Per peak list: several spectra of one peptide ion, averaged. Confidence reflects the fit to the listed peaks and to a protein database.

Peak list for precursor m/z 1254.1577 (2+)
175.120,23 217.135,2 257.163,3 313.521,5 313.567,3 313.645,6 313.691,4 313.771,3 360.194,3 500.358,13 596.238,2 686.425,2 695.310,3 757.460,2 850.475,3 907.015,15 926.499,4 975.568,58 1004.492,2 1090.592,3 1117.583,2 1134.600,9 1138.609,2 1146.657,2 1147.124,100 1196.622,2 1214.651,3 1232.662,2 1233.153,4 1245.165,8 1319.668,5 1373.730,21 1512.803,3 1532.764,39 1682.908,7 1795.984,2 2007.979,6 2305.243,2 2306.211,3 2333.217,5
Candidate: VDGFFEIGLRPWDFAAGELLVR (99%)
Elemental formula: C119H175N29O31
Matched intensity: 87%
Backbone bonds with an ion: 11 of 21
Species: Escherichia coli
Order not shown by the fragments: V1-D2, G3-E6, G8-R10, P11-W12, F14-A15, G17-E18
Assignments: 175.12 (y1) | 257.16 (y2-NH3) | 500.36 (y4) | 686.43 (y6) | 695.31 (b6) | 757.46 (y7) | 850.48 (y15²⁺) | 907.02 (y16²⁺) | 975.57 (y9) | 1004.49 (b18²⁺) | 1090.59 (y10) | 1117.58 (b20²⁺) | 1134.60 (b10) | 1138.61 (y20-NH3²⁺) | 1147.12 (y20²⁺) | 1245.17 (parent-H2O²⁺) | 1373.73 (y12) | 1512.80 (y13-NH3) | 1532.76 (b13) | 1682.91 (y15-NH3) | 1795.98 (y16-NH3) | 2007.98 (b18) | 2305.24 (a21) | 2306.21 (a21+i) | 2333.22 (b21)

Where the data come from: Sample: Escherichia coli. MS2 fragmentation method: HCD.